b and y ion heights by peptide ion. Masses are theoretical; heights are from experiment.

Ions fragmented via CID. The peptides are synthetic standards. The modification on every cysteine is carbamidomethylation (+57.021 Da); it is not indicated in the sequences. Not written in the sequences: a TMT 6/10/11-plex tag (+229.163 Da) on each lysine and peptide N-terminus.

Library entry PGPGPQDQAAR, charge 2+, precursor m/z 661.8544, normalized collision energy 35
246.1561 (rel. 1) [y2]  317.1932 (rel. 3) [y3]  327.2230 (rel. 2) [b1]  384.2444 (rel. 18) [b2]
421.7094 (rel. 1) [y8++]  445.2518 (rel. 70) [y4]  470.2358 (rel. 2) [y9++]  481.2972 (rel. 2) [b3]
498.7465 (rel. 1) [y10++]  538.3187 (rel. 19) [b4]  560.2787 (rel. 4) [y5]  635.3714 (rel. 5) [b5]
688.3373 (rel. 3) [y6]  763.4300 (rel. 13) [b6]  785.3900 (rel. 7) [y7]  842.4115 (rel. 4) [y8]
878.4570 (rel. 100) [b7]  939.4643 (rel. 24) [y9]  996.4857 (rel. 8) [y10]  1006.5155 (rel. 8) [b8]
1077.5526 (rel. 9) [b9]  1148.5897 (rel. 17) [b10]

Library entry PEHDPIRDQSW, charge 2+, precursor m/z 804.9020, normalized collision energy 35
402.7036 (rel. 1) [y6++]  456.2656 (rel. 8) [b2]  459.7478 (rel. 1) [b6++]  537.7983 (rel. 3) [b7++]
577.2729 (rel. 2) [y9++]  593.3245 (rel. 5) [b3]  595.3118 (rel. 9) [b8++]  659.3411 (rel. 7) [b9++]
691.3158 (rel. 3) [y5]  702.8571 (rel. 10) [b10++]  708.3514 (rel. 99) [b4]  901.4526 (rel. 100) [y7]
918.4882 (rel. 2) [b6]  1016.4796 (rel. 3) [y8]  1074.5894 (rel. 1) [b7]  1153.5385 (rel. 7) [y9]
1189.6163 (rel. 1) [b8]

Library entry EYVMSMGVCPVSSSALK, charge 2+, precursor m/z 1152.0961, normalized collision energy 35
359.2128 (rel. 14) [b1]  376.2757 (rel. 12) [y1]  489.3598 (rel. 14) [y2]  522.2761 (rel. 31) [b2]
560.3969 (rel. 8) [y3]  621.3445 (rel. 62) [b3]  647.4290 (rel. 9) [y4]  734.4610 (rel. 13) [y5]
752.3850 (rel. 49) [b4]  821.4930 (rel. 56) [y6]  839.4171 (rel. 50) [b5]  920.5614 (rel. 5) [y7]
970.4575 (rel. 33) [b6]  972.9933 (rel. 3) [y16++]  1017.6142 (rel. 100) [y8]  1027.4790 (rel. 52) [b7]
1126.5474 (rel. 72) [b8]  1177.6448 (rel. 79) [y9]  1276.7133 (rel. 13) [y10]  1286.5781 (rel. 53) [b9]
1333.7347 (rel. 77) [y11]  1464.7751 (rel. 28) [y12]  1482.6992 (rel. 15) [b11]  1551.8073 (rel. 49) [y13]
1569.7313 (rel. 7) [b12]  1656.7633 (rel. 4) [b13]  1682.8477 (rel. 30) [y14]  1743.7953 (rel. 2) [b14]
1781.9161 (rel. 9) [y15]  1814.8324 (rel. 7) [b15]  1927.9165 (rel. 8) [b16]  1944.9795 (rel. 11) [y16]

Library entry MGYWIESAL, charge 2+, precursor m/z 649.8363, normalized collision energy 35
419.2137 (rel. 33) [y4]  532.2977 (rel. 33) [y5]  581.2955 (rel. 33) [b3]  718.3770 (rel. 33) [y6]
767.3748 (rel. 33) [b4]  880.4589 (rel. 100) [b5]  881.4404 (rel. 67) [y7]  1009.5015 (rel. 67) [b6]
1096.5334 (rel. 33) [b7]

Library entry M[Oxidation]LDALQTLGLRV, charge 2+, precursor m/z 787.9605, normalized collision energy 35
444.2929 (rel. 10) [y4]  490.2897 (rel. 5) [b2]  557.3770 (rel. 14) [y5]  599.8613 (rel. 5) [y11++]
605.3166 (rel. 48) [b3]  658.4246 (rel. 14) [y6]  676.3537 (rel. 10) [b4]  729.4210 (rel. 76) [b11++]
899.5673 (rel. 5) [y8]  917.4964 (rel. 5) [b6]  970.6044 (rel. 100) [y9]  1018.5441 (rel. 5) [b7]
1085.6313 (rel. 10) [y10]  1131.6282 (rel. 10) [b8]

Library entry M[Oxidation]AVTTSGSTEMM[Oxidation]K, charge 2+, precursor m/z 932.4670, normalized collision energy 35
376.2757 (rel. 34) [y1]  377.2056 (rel. 27) [b1]  448.2427 (rel. 26) [b2]  523.3112 (rel. 10) [y2]
547.3112 (rel. 58) [b3]  558.2673 (rel. 4) [y8++]  648.3588 (rel. 24) [b4]  654.3516 (rel. 38) [y3]
659.3150 (rel. 1) [y10++]  744.3678 (rel. 6) [y12++]  749.4065 (rel. 29) [b5]  783.3942 (rel. 15) [y4]
836.4385 (rel. 27) [b6]  884.4419 (rel. 18) [y5]  893.4600 (rel. 62) [b7]  971.4739 (rel. 18) [y6]
980.4920 (rel. 9) [b8]  1028.4954 (rel. 45) [y7]  1081.5397 (rel. 9) [b9]  1115.5275 (rel. 53) [y8]
1210.5823 (rel. 31) [b10]  1216.5751 (rel. 42) [y9]  1317.6228 (rel. 100) [y10]  1341.6228 (rel. 16) [b11]
1416.6912 (rel. 20) [y11]  1487.7283 (rel. 37) [y12]  1488.6582 (rel. 27) [b12]

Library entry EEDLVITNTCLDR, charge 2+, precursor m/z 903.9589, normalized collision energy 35
359.2128 (rel. 17) [b1]  488.2554 (rel. 28) [b2]  546.2793 (rel. 7) [y9++]  563.2606 (rel. 9) [y4]
603.2823 (rel. 100) [b3]  664.3083 (rel. 16) [y5]  716.3664 (rel. 54) [b4]  778.3512 (rel. 20) [y6]
815.4348 (rel. 70) [b5]  879.3989 (rel. 47) [y7]  928.5189 (rel. 42) [b6]  992.4830 (rel. 29) [y8]
1029.5665 (rel. 2) [b7]  1091.5514 (rel. 21) [y9]  1143.6095 (rel. 4) [b8]  1204.6354 (rel. 90) [y10]
1319.6624 (rel. 10) [y11]  1448.7050 (rel. 15) [y12]  1632.7988 (rel. 30) [b12]